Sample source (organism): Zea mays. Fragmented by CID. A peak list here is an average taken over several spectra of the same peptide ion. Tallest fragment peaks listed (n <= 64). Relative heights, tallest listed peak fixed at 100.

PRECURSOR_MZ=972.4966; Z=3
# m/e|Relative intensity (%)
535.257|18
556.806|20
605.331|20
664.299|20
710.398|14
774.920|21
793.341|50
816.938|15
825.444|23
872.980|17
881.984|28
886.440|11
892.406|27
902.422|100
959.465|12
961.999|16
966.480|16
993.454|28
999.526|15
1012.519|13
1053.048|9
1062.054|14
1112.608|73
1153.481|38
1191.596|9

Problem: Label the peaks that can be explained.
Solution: y4 = 535.257, y5 +E = 664.299, y6 +E = 793.341, y7 +V = 892.406, y8 +T = 993.454, y9 +C(cam) = 1153.481, y15^2+ = 902.422, b9 = 886.440, b10 +L = 999.526, b11 +L = 1112.608, b11^2+ = 556.806, b12^2+ +P = 605.331, b14^2+ +PL = 710.398, b15^2+ +E = 774.920, b16^2+ +T = 825.444, b17^2+ +L = 881.984, b18^2+ +C(cam) = 961.999, b19^2+ +T = 1012.519, b20^2+ +V = 1062.054, b17-18^2+ = 872.980, b20-18^2+ = 1053.048, p-18^3+ = 966.480

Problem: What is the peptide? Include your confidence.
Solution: VGGVEHAHVLLPPLETLC(cam)TVEETC(cam)VR
Certainty: 99%

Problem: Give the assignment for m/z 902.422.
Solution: m/z 902.422 is assigned as y15^2+, that is, the last 15 residues (PPLETLCTVEETCVR), charge 2+.